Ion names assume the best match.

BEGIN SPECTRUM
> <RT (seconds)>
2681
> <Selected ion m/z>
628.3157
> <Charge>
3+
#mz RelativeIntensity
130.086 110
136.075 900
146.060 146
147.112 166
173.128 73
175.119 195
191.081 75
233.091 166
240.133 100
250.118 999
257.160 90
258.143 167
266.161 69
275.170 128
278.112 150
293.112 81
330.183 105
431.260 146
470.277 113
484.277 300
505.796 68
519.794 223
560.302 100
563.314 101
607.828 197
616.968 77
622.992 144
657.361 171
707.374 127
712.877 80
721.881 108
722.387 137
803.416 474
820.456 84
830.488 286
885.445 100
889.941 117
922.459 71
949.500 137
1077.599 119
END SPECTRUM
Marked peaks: 147.112 = y1 | 275.170 = y2 | 431.260 = y4 | 560.302 = y5 | 707.374 = y6 | 820.456 = y7 | 949.500 = y8 | 1077.599 = y9 | 607.828 = y10^2+ | 657.361 = y11^2+ | 721.881 = y12^2+ | 803.416 = y13^2+ | 278.112 = b2 | 130.086 = y1-NH3 | 257.160 = y2-H2O | 258.143 = y2-NH3 | 712.877 = y12-H2O^2+ | 250.118 = a2 | 266.161 = int(HK) | 293.112 = int(YE) | 136.075 = imm. Y | 722.387 = y12^2+ isotope
Putative peptide: NYYEVHKELFEGVQK (0.99)
Molecular formula: C87H127N21O26 | Theoretical neutral mass: 1881.9261 Da | Precursor error: -0.4 ppm | Intensity explained: 66% | Backbone bonds with an ion: 12 of 14 | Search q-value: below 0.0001 | Protein: Protein regulator of cytokinesis 1 (PRC1, O43663) | Organism: Homo sapiens | Stretches of unproven order: N1-Y2, G12-V13

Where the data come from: The sample originates from Homo sapiens. Digest: trypsin. MS instrument: Q Exactive HF-X | fragmentation: HCD.